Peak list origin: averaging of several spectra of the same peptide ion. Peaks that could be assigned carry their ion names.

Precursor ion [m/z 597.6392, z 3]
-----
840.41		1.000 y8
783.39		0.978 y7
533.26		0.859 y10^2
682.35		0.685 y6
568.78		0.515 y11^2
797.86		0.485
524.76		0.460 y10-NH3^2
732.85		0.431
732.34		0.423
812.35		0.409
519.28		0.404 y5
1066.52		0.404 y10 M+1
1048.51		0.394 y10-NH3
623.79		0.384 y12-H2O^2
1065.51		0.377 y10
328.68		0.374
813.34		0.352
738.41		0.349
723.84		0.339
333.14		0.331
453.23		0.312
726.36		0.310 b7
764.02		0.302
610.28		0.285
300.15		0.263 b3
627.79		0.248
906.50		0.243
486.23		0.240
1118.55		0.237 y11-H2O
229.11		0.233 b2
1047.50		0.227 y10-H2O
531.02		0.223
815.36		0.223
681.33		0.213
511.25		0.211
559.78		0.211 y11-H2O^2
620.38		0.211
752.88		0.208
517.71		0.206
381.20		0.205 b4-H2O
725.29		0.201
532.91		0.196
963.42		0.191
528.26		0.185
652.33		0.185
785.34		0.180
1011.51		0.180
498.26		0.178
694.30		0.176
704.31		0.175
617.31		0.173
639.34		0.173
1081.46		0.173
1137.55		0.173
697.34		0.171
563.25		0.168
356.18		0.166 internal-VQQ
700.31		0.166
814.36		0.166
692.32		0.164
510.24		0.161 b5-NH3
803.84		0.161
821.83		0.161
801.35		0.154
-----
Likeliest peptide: DLAVQQAPQGTYVSASR [99%]
Modifications: none
Theoretical neutral mass: 1789.8959 Da
Share of listed intensity explained: 45%
Order not fixed by the main ion series: D1-L2, V4-Q6, P8-Q9, V13-R17

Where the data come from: Sample organism: Zea mays. Fragmentation was carried out by CID.